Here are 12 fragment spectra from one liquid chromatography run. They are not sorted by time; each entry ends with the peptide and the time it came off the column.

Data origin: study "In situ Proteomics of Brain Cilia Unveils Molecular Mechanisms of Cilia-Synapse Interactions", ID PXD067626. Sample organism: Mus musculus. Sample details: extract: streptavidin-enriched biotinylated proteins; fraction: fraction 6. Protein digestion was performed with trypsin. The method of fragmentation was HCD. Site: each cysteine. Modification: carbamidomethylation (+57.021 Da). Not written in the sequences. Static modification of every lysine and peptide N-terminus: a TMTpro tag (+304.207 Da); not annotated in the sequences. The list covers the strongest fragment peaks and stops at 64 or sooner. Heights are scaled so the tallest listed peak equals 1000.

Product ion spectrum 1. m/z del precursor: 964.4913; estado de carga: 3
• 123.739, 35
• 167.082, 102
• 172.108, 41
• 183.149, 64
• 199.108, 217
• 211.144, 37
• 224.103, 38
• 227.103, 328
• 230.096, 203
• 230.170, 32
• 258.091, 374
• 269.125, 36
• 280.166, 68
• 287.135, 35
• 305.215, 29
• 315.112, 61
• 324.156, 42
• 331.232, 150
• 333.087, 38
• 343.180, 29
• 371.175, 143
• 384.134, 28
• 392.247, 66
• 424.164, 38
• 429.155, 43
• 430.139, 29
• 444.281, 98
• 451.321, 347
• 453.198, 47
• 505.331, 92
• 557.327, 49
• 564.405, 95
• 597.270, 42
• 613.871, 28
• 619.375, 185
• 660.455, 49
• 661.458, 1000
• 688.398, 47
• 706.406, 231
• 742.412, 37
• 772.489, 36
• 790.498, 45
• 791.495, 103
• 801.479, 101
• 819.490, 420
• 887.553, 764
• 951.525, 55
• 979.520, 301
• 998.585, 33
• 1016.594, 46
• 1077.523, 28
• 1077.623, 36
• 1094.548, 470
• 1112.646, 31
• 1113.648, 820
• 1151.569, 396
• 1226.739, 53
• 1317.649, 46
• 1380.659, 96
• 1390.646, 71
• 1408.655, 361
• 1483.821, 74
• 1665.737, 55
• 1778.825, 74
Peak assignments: 451.32 y1 +K; 564.41 y2 +L; 661.46 y3 +P; 331.23 y3^2+; 790.50 y4 +E; 887.55 y5 +P; 444.28 y5^2+; 1016.59 y6 +E; 1113.65 y7 +P; 557.33 y7^2+; 1226.74 y8 +L; 613.87 y8^2+; 1483.82 y10 +PC; 742.41 y10^2+; 392.25 b1 +S; 505.33 b2 +L; 619.38 b3 +N; 706.41 b4 +S; 819.49 b5 +L; 979.52 b6 +C; 1094.55 b7 +D; 1151.57 b8 +G; 1408.66 b10 +PC; 1665.74 b12 +PC; 1778.83 b13 +L; 772.49 y4-H2O; 998.59 y6-H2O; 688.40 b4-H2O; 801.48 b5-H2O; 1077.52 b7-NH3; 1390.65 b10-H2O; 791.50 a5; 951.53 a6; 1380.66 a10; 183.15 internal LP-CO; 199.11 internal PE-CO; 211.14 internal LP; 227.10 internal PE; 230.10 internal PC-CO; 258.09 internal PC; 315.11 internal GPC; 324.16 internal PEP; 333.09 internal CDG; 371.18 internal PCL; 430.14 internal CDGP; 453.20 internal PEPE; 597.27 internal PCLPE; 305.22 intact tag
Suggested sequence: SLNSLCDGPCPCLPEPEPLK [0.99]
RT (min): 72.7

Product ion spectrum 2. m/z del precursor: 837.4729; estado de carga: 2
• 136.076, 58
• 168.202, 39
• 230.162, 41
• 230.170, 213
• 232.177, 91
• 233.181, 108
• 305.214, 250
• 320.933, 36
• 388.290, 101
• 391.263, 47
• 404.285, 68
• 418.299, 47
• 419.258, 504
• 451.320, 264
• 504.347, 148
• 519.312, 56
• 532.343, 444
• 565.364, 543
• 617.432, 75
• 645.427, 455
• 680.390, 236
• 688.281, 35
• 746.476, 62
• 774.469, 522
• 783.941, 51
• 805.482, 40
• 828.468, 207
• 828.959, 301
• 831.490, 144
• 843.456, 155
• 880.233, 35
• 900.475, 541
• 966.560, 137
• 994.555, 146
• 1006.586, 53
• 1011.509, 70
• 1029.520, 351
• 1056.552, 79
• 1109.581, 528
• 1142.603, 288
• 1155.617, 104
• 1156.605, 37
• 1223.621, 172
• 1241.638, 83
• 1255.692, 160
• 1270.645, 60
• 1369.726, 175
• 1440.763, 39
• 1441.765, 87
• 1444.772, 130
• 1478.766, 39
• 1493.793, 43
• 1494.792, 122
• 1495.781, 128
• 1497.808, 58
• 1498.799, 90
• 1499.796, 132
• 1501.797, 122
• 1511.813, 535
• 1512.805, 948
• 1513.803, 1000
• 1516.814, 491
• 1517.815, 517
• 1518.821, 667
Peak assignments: 451.32 y1 +K; 565.36 y2 +N; 680.39 y3 +D; 843.46 y4 +Y; 900.48 y5 +G; 1029.52 y6 +E; 1142.60 y7 +L; 1255.69 y8 +L; 419.26 b1 +N; 532.34 b2 +L; 645.43 b3 +L; 774.47 b4 +E; 831.49 b5 +G; 994.56 b6 +Y; 1109.58 b7 +D; 1223.62 b8 +N; 1011.51 y6-H2O; 391.26 a1; 504.35 a2; 617.43 a3; 746.48 a4; 966.56 a6; 828.47 p-H2O^2+; 828.96 p-NH3^2+; 136.08 immonium Y; 305.21 intact tag
Suggested sequence: NLLEGYDNK [0.99]
RT (min): 54.7

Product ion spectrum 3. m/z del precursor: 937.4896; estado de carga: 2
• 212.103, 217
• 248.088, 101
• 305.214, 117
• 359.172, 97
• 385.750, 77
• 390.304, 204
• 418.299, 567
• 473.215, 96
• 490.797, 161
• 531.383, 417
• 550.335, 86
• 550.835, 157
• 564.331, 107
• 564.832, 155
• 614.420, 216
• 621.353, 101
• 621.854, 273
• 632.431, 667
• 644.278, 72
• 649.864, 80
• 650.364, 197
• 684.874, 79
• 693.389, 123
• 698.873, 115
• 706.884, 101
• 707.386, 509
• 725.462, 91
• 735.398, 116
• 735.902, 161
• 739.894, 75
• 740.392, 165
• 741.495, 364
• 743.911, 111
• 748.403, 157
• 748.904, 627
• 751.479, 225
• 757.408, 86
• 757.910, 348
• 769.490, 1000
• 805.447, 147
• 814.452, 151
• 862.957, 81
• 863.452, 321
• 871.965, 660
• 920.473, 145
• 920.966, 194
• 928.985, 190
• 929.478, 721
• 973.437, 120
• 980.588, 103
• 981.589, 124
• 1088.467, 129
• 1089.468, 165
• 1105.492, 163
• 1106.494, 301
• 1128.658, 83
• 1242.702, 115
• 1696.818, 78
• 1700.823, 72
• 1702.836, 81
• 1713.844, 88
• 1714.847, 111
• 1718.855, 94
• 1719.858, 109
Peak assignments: 248.09 y2 +DN; 1105.49 y10; 418.30 b1 +I; 531.38 b2 +I; 632.43 b3 +T; 769.49 b4 +H; 980.59 b6 +PN; 564.33 b7^2+ +F; 621.35 b8^2+ +N; 649.86 b9^2+ +G; 706.88 b10^2+ +N; 757.41 b11^2+ +T; 1088.47 y10-NH3; 614.42 b3-H2O; 751.48 b4-H2O; 748.40 b11-H2O^2+; 862.96 b13-NH3^2+; 390.30 a1; 741.50 a4; 928.99 p-NH3^2+; 212.10 internal PN; 359.17 internal PNF; 473.22 internal PNFN; 644.28 internal PNFNGN; 305.21 intact tag; 981.59 b6 M+1; 1089.47 y10-NH3 M+1
Suggested sequence: IITHPNFNGNTLDN [0.99]
RT (min): 54.8

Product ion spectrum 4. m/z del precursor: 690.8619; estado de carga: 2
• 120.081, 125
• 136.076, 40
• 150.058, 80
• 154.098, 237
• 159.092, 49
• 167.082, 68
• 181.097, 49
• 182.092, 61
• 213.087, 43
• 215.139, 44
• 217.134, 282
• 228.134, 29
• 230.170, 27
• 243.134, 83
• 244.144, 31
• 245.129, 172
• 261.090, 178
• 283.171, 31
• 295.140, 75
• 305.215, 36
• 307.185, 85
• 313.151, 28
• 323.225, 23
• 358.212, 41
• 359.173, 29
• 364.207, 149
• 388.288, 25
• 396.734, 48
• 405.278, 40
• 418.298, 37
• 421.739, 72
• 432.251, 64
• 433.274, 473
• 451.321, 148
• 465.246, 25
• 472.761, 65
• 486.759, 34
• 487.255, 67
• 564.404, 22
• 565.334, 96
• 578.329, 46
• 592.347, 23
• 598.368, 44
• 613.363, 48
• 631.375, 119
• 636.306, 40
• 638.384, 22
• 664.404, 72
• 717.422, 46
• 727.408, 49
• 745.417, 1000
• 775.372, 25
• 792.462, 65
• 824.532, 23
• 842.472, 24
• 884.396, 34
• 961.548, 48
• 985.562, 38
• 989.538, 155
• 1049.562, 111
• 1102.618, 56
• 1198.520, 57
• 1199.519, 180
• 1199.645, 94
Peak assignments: 150.06 y1 +M; 636.31 y5; 433.27 b1 +Q; 631.38 b3 +PT; 745.42 b4 +N; 842.47 b5 +P; 989.54 b6 +F; 1102.62 b7 +L; 261.09 y2-H2O; 613.36 b3-H2O; 727.41 b4-H2O; 405.28 a1; 717.42 a4; 961.55 a6; 215.14 internal LE-CO; 217.13 internal PF-CO; 243.13 internal LE; 245.13 internal PF; 295.14 internal PTN-H2O; 313.15 internal PTN; 358.21 internal PFL; 359.17 internal NPF; 487.26 internal PFLE; 120.08 immonium F; 305.22 intact tag
Suggested sequence: QPTNPFLEM [0.99]
RT (min): 73.0

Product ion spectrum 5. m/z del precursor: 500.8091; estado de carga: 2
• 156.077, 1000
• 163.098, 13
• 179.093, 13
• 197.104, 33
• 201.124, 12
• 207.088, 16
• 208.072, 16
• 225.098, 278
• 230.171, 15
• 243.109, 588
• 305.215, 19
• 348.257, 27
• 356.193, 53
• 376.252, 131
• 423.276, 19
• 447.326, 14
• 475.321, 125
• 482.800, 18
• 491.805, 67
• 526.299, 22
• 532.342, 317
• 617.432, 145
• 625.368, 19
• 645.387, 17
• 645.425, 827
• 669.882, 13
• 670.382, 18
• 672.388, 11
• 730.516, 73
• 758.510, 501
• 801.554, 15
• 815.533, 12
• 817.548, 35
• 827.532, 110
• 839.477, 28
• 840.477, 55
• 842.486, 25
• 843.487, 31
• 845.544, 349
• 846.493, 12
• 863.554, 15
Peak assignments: 156.08 y1 +H; 243.11 y2 +S; 356.19 y3 +I; 526.30 y5 +GL; 625.37 y6 +V; 376.25 b1 +A; 475.32 b2 +V; 532.34 b3 +G; 645.43 b4 +L; 758.51 b5 +I; 845.54 b6 +S; 225.10 y2-H2O; 827.53 b6-H2O; 348.26 a1; 447.33 a2; 617.43 a4; 730.52 a5; 817.55 a6; 491.81 p-H2O^2+; 201.12 internal IS; 305.22 intact tag
Suggested sequence: AVGLISH [0.99]
RT (min): 32.8

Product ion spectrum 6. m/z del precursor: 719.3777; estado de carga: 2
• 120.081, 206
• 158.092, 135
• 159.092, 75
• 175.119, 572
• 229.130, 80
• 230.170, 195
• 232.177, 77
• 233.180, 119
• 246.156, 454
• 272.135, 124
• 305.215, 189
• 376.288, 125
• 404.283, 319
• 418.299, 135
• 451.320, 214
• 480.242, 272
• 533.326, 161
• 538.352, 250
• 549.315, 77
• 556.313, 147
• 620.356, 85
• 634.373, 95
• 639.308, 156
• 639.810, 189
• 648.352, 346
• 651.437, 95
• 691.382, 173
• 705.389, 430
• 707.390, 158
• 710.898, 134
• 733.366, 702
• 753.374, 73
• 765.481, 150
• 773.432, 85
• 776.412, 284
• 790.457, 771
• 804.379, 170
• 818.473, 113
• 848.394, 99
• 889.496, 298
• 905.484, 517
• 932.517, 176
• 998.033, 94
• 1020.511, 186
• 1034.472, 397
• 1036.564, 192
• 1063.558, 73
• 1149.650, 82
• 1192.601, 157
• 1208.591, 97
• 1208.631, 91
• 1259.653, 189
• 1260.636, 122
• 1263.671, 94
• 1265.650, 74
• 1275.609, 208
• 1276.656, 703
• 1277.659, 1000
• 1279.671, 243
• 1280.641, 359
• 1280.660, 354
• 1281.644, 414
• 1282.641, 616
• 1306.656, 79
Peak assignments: 175.12 y1 +R; 246.16 y2 +A; 733.37 y6; 848.39 y7 +D; 1034.47 y8 +W; 404.28 b1 +V; 705.39 b3 +WD; 818.47 b4 +L; 932.52 b5 +N; 1063.56 b6 +M; 1192.60 b7 +E; 158.09 y1-NH3; 229.13 y2-NH3; 376.29 a1; 159.09 immonium W; 305.22 intact tag
Suggested sequence: VWDLNMEAR [0.99]
RT (min): 64.4

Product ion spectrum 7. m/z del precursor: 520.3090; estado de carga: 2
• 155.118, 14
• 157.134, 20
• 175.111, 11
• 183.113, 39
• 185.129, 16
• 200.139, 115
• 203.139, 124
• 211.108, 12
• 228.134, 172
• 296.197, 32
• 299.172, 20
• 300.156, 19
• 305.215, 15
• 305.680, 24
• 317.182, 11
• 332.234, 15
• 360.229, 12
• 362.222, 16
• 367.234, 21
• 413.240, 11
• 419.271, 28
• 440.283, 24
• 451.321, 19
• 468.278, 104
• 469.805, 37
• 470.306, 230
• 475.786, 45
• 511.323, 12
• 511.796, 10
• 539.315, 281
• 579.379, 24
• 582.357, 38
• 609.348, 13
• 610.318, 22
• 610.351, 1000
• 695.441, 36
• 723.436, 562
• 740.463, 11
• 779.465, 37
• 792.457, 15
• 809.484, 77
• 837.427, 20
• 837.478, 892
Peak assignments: 203.14 y2 +LA; 317.18 y3 +N; 468.28 b1 +Y; 539.32 b2 +A; 610.35 b3 +A; 723.44 b4 +L; 837.48 b5 +N; 185.13 y2-H2O; 299.17 y3-H2O; 300.16 y3-NH3; 413.24 y4-NH3; 440.28 a1; 511.32 a2; 582.36 a3; 695.44 a4; 809.48 a5; 511.80 p-NH3^2+; 200.14 internal LN-CO; 228.13 internal LN; 305.22 intact tag
Suggested sequence: YAALNLA [0.98]
RT (min): 61.3

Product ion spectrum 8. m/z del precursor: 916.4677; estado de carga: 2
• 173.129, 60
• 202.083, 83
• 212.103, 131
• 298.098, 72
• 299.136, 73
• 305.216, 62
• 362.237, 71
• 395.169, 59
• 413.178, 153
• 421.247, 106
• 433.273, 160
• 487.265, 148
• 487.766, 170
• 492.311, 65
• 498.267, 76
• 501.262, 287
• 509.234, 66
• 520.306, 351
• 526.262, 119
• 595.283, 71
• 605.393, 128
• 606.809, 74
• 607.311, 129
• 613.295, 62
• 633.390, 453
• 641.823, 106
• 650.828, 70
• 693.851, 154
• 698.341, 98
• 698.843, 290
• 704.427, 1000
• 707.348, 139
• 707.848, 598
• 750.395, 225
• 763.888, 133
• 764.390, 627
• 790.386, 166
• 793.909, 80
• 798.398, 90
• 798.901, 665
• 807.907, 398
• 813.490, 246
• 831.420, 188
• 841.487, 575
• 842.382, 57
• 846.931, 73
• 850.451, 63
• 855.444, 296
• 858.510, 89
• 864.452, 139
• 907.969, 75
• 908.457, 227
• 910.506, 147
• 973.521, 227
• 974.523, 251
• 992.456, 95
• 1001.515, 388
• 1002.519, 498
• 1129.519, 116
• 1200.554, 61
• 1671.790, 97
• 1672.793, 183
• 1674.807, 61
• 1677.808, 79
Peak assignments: 831.42 y8; 362.24 b1 +G; 433.27 b2 +A; 520.31 b3 +S; 633.39 b4 +I; 704.43 b5 +A; 841.49 b6 +H; 1001.52 b7 +C; 501.26 b7^2+; 606.81 b9^2+ +PN; 707.35 b11^2+ +SN; 763.89 b12^2+ +L; 698.34 b11-H2O^2+; 798.40 b13-H2O^2+; 492.31 a3; 605.39 a4; 813.49 a6; 973.52 a7; 202.08 internal NS; 212.10 internal PN; 298.10 internal HC; 299.14 internal PNS; 413.18 internal PNSN; 526.26 internal PNSNL; 613.30 internal PNSNLS; 305.22 intact tag; 974.52 a7 M+1
Suggested sequence: GASIAHCPNSNLSLS [0.99]
RT (min): 38.6

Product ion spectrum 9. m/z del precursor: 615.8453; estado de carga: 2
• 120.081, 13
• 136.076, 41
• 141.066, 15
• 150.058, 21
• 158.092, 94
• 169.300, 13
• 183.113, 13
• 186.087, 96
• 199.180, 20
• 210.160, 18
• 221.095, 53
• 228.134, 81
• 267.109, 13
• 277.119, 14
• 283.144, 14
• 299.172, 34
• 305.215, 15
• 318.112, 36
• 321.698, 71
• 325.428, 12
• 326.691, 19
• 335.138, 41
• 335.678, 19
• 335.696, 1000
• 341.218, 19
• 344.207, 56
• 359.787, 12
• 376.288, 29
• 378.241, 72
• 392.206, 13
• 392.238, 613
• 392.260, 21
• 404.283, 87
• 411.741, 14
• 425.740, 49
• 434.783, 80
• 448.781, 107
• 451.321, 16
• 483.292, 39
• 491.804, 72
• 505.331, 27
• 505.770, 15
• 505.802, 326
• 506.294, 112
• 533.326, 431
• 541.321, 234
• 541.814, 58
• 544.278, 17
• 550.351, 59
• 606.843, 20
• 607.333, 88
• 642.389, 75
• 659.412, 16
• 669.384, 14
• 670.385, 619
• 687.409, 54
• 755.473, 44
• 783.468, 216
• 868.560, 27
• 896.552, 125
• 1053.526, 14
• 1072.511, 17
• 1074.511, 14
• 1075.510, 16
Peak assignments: 150.06 y1 +M; 221.10 y2 +A; 335.14 y3 +N; 404.28 b1 +V; 533.33 b2 +E; 670.39 b3 +H; 783.47 b4 +L; 392.24 b4^2+; 896.55 b5 +I; 448.78 b5^2+; 505.80 b6^2+ +N; 541.32 b7^2+ +A; 318.11 y3-NH3; 544.28 y5-NH3; 376.29 a1; 505.33 a2; 642.39 a3; 755.47 a4; 868.56 a5; 606.84 p-H2O^2+; 607.33 p-NH3^2+; 158.09 internal NA-CO; 186.09 internal NA; 228.13 internal IN; 267.11 internal EH; 299.17 internal INA; 341.22 internal LIN; 305.22 intact tag
Suggested sequence: VEHLINAM [0.99]
RT (min): 64.3

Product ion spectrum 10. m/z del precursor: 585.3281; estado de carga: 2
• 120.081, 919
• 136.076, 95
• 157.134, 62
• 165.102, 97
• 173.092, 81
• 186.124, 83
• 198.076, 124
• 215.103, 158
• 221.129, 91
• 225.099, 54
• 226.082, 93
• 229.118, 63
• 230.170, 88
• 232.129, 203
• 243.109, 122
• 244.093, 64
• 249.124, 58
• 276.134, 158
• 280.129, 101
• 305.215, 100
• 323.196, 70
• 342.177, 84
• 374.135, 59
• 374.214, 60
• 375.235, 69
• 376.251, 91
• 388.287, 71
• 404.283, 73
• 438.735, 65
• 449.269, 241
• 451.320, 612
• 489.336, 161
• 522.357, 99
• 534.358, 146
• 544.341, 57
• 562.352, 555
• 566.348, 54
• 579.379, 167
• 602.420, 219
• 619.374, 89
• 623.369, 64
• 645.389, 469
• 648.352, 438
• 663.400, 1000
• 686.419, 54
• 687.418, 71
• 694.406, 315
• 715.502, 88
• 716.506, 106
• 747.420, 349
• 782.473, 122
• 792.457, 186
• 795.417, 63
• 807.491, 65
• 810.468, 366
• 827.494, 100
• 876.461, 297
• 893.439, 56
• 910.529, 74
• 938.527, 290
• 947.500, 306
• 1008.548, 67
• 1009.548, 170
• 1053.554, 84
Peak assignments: 232.13 y2 +NV; 449.27 b2 +GS; 562.35 b3 +I; 663.40 b4 +T; 810.47 b5 +F; 938.53 b6 +Q; 215.10 y2-NH3; 342.18 y3-H2O; 544.34 b3-H2O; 645.39 b4-H2O; 792.46 b5-H2O; 534.36 a3; 782.47 a5; 910.53 a6; 221.13 internal TF-CO; 243.11 internal QN; 249.12 internal TF; 276.13 internal FQ; 120.08 immonium F; 305.22 intact tag
Suggested sequence: GSITFQNV [0.98]
RT (min): 54.8

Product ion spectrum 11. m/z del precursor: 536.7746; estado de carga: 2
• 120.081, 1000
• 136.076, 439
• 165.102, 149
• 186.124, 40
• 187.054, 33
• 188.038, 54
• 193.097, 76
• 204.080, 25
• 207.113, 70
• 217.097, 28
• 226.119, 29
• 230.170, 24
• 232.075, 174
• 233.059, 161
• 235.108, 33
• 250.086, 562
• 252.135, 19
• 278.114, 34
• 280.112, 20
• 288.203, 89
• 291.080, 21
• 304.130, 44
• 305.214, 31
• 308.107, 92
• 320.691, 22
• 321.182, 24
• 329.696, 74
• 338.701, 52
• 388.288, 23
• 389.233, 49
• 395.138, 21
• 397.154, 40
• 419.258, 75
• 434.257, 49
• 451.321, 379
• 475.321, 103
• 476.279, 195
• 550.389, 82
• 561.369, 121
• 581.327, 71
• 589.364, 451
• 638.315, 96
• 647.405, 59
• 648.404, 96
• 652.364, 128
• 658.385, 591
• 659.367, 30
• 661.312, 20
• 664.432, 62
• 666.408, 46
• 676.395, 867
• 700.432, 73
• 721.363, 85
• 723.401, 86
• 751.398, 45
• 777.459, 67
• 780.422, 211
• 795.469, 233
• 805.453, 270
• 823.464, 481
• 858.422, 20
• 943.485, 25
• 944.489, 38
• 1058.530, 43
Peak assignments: 250.09 y2 +CA; 397.15 y3 +F; 419.26 b1 +N; 476.28 b2 +G; 589.36 b3 +L; 676.40 b4 +S; 823.46 b5 +F; 232.08 y2-H2O; 658.39 b4-H2O; 659.37 b4-NH3; 805.45 b5-H2O; 561.37 a3; 648.40 a4; 795.47 a5; 207.11 internal SF-CO; 217.10 internal SF-H2O; 235.11 internal SF; 280.11 internal FC-CO; 308.11 internal FC; 395.14 internal SFC; 120.08 immonium F; 305.21 intact tag
Suggested sequence: NGLSFCA [0.95]
RT (min): 48.3

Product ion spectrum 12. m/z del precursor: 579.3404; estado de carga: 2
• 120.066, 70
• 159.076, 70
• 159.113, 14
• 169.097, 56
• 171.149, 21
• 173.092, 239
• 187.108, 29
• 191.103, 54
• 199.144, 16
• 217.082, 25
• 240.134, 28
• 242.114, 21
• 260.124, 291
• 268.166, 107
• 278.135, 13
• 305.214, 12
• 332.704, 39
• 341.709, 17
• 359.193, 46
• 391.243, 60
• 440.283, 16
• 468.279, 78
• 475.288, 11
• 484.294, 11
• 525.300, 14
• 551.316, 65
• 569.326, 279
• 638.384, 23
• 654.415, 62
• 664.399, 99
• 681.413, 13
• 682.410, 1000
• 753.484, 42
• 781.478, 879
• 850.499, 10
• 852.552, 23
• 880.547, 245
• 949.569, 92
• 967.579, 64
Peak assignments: 120.07 y1 +T; 191.10 y2 +A; 278.14 y3 +S; 468.28 b1 +Y; 569.33 b2 +T; 682.41 b3 +I; 781.48 b4 +V; 880.55 b5 +V; 967.58 b6 +S; 173.09 y2-H2O; 260.12 y3-H2O; 359.19 y4-H2O; 551.32 b2-H2O; 664.40 b3-H2O; 949.57 b6-H2O; 440.28 a1; 654.42 a3; 753.48 a4; 852.55 a5; 159.08 internal SA; 159.11 internal VS-CO; 169.10 internal VS-H2O; 171.15 internal VV-CO; 187.11 internal VS; 199.14 internal VV; 305.21 intact tag
Suggested sequence: YTIVVSAT [0.99]
RT (min): 56.7